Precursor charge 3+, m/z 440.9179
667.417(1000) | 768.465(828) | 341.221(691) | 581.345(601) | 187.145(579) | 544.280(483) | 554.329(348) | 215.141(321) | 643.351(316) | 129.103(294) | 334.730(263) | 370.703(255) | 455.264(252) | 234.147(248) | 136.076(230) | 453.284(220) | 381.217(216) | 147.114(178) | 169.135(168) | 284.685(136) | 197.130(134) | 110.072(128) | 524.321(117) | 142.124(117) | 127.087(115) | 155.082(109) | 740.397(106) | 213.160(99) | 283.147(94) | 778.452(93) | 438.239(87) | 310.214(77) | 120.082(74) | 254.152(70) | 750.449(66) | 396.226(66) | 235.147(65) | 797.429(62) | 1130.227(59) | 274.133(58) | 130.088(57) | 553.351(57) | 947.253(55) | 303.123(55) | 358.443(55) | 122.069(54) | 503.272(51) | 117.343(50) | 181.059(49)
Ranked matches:
- KPGVAAGPVYFSK [almost certain]
PTMs: none | Molecular formula: C63H97N15O16 | Bonds covered: 8 of 12 | From protein: Ubiquinol oxidase polypeptide II (cyoA, A0A4P6HNU3) | Position in protein: 254-266 | Order not shown by the fragments: K1-A5
Assignments:
120.08 Imm-F
129.10 y1-H2O
130.09 y1-NH3
136.08 Imm-Y
147.11 y1
234.15 y2
254.15 b6-NH3^2
370.70 y6^2
381.22 y3
396.23 int(PGVAA)
453.28 b5
524.32 b6
544.28 y4
553.35 a7
581.35 b7
643.35 y5
740.40 y6
797.43 y7
Probably mixed in: ITLVNPPK (2+, m/z 441.28): b2 215.14, y3 341.22, y4 455.26, y6 667.42, y7 768.47

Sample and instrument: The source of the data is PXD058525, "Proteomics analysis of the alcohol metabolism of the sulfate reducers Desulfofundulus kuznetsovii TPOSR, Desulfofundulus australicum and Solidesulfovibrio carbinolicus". Recorded for this sample: material: cells; genotype: wild type; treatment: electron donor: methanol; dose: 20 mM; medium: sulfate basal medium with cobalt and vitamin B12; time: mid-exponential phase. The protease used was trypsin. The mass spectrometer used was Orbitrap Exploris 480, with HCD as the fragmentation method.